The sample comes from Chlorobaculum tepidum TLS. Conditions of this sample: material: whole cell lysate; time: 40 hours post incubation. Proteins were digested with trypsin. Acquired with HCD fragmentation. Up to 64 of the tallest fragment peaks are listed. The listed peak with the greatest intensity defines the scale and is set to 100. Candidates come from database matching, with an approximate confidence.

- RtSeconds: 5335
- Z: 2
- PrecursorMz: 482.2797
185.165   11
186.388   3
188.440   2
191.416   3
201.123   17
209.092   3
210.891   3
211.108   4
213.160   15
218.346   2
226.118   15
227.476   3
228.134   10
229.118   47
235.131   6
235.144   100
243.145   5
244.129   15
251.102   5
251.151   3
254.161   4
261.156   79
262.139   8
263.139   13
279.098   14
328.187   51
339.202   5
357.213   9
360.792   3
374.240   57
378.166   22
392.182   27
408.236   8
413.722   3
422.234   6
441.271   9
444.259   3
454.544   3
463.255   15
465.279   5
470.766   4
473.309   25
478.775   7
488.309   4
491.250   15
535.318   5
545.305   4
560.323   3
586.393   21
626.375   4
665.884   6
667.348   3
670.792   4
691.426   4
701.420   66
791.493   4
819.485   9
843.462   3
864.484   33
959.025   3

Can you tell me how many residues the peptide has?
A total of 8 residues.

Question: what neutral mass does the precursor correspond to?
It is 962.545 Da, since (m/z − 1.00728) × 2 gives that value.

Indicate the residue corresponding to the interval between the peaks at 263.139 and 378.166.
Gap of 115.027 observed, consistent with residue mass 115.027 for aspartate (D).

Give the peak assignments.
y(2)+ +NK = 261.156 | y(3)+ +I = 374.240 | y(4)+ +V = 473.309 | y(5)+ +L = 586.393 | y(6)+ +D = 701.420 | y(7)+ +Y = 864.484 | b(2)+ +VY = 263.139 | b(3)+ +D = 378.166 | b(4)+ +L = 491.250 | y(2)-H2O+ = 243.145 | y(2)-NH3+ = 244.129 | y(3)-NH3+ = 357.213 | a(2)+ = 235.144 | a(4)+ = 463.255 | int LV-CO = 185.165 | int DL-CO = 201.123 | int LV = 213.160 | int IN = 228.134 | int DL = 229.118 | int YD-CO = 251.102 | int YD = 279.098 | int DLV = 328.187 | int YDL = 392.182 | int DLVI = 441.271

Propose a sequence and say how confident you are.
VYDLVINK
Certainty: 99%

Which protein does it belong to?
AcrB/AcrD/AcrF family protein (CT2047, Q8KAV4), residues 734 to 741.

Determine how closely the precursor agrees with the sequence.
The theoretical value, m/z 482.2791, yields a relative error of +1.2 ppm.

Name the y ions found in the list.
y2, y3, y4, y5, y6 and y7.